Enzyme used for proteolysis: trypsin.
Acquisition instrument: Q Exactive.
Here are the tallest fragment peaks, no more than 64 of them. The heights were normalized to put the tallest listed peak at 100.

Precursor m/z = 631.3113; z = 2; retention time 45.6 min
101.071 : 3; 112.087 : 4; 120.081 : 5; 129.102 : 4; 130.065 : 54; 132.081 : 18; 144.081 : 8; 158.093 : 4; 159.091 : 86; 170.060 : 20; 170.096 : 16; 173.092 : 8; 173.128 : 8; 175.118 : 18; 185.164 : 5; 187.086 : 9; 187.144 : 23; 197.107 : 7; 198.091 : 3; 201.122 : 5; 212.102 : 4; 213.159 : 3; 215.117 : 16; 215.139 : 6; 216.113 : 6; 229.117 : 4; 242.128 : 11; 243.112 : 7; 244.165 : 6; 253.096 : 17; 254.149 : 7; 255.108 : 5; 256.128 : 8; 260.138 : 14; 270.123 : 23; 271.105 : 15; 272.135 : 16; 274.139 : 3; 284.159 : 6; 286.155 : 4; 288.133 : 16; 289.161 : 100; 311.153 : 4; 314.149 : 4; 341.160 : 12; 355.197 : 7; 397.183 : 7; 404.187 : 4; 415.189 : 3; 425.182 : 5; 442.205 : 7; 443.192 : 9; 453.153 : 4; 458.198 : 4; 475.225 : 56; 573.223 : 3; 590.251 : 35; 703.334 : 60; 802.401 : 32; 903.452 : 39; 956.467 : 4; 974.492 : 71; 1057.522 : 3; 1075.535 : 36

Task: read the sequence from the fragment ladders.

In neutral form, the 2+ precursor at m/z 631.3113 has a mass of 1260.608 Da.

Stepping through the y ions from the C-terminus, beginning from water plus a proton (19.018):
y1 175.118: +156.100 = R
y2 289.161: +114.043 = N
y3 404.187: +115.026 = D
y4 475.225: +71.038 = A
y5 590.251: +115.026 = D
y6 703.334: +113.083 = L/I
y7 802.401: +99.067 = V
y8 903.452: +101.051 = T
y9 974.492: +71.040 = A
y10 1075.535: +101.043 = T
Whole peptide (MH+) minus the last y ion: 186.08 = W

The assignment is WTATVIDADNR, and calculation gives its mass as 1260.610 Da. Caveat: nothing in these steps tells L from I.

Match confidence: confident, 99%
What each peak is: R-NH3 immonium at 112.087; y1-NH3 at 158.093; W immonium at 159.091; int TA at 173.092; int TV-CO at 173.128; y1 at 175.118; int VI-CO at 185.164; int TV at 201.122; int VI at 213.159; int ID at 229.117; int TAT-H2O at 256.128; a2 at 260.138; b2-H2O at 270.123; y2-NH3 at 272.135; int TAT at 274.139; b2 at 288.133; y2 at 289.161; b3-H2O at 341.160; y3 at 404.187; b4-H2O at 442.205; y4-NH3 at 458.198; y4 at 475.225; y5-NH3 at 573.223; y5 at 590.251; y6 at 703.334; y7 at 802.401; y8 at 903.452; y9 at 974.492; y10-H2O at 1057.522; y10 at 1075.535